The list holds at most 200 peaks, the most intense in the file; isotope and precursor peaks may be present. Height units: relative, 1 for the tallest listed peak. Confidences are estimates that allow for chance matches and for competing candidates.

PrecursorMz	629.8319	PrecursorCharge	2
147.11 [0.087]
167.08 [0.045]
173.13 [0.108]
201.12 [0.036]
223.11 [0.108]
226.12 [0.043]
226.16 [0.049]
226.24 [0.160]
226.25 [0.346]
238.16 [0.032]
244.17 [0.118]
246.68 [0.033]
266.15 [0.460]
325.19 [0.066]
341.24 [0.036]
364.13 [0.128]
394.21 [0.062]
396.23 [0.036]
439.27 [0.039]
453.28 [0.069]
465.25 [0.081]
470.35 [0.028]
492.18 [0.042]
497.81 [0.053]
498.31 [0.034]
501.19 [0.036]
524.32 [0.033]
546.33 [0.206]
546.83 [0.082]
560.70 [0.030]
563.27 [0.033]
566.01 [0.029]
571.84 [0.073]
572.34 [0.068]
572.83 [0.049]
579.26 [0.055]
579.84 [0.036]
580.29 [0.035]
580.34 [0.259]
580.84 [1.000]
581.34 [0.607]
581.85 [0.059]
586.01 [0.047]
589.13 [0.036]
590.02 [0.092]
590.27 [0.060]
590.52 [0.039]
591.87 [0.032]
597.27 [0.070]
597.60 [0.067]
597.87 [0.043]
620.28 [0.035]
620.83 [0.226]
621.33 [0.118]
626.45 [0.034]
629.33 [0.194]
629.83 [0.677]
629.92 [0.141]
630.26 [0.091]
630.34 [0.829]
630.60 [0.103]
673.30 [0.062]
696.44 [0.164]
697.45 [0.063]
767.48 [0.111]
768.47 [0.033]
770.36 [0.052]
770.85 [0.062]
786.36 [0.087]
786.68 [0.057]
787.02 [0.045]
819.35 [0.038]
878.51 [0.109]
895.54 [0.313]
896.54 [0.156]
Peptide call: S(ph)PVQAPVQKPK
Match probability: 99%
Alternatives: none
PTMs: phosphorylation on S1; Monoisotopic mass: 1257.6482 Da; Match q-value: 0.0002; Order not shown by the fragments: P6-K9
Ion assignments: precursor-H3PO4^2+ (580.84), precursor^2+ isotope (630.34), precursor^2+ (629.83), precursor-H3PO4^2+ isotope (581.34), b3-H3PO4 (266.15), y8 (895.54), precursor-H2O^2+ (620.83), y10^2+ (546.33), y6 (696.44), y8 isotope (896.54), b3 (364.13), y2 (244.17), precursor-H2O^2+ isotope (621.33), y7 (767.48), y8-NH3 (878.51), y1 (147.11), y10^2+ isotope (546.83), b5-H3PO4 (465.25), PVQK internal (453.28), PVQ internal (325.19), y6 isotope (697.45), b4-H3PO4 (394.21), precursor-H3PO4^2+ 2nd isotope (581.85), y9^2+ (497.81), y2-H2O (226.16), b2-H3PO4 (167.08), b4 (492.18), PVQA internal (396.23), y9^2+ isotope (498.31)

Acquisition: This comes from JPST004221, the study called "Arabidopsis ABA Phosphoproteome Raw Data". Species sampled: Arabidopsis thaliana. Conditions of this sample: strain: Col-0; genotype: wild type; material: root; treatment: abscisic acid (ABA); dose: 50 µM; time: 0 min; extract: phosphopeptide enrichment (HAMMOC). Peptides were generated by digestion with trypsin. These are HCD spectra acquired on Q Exactive.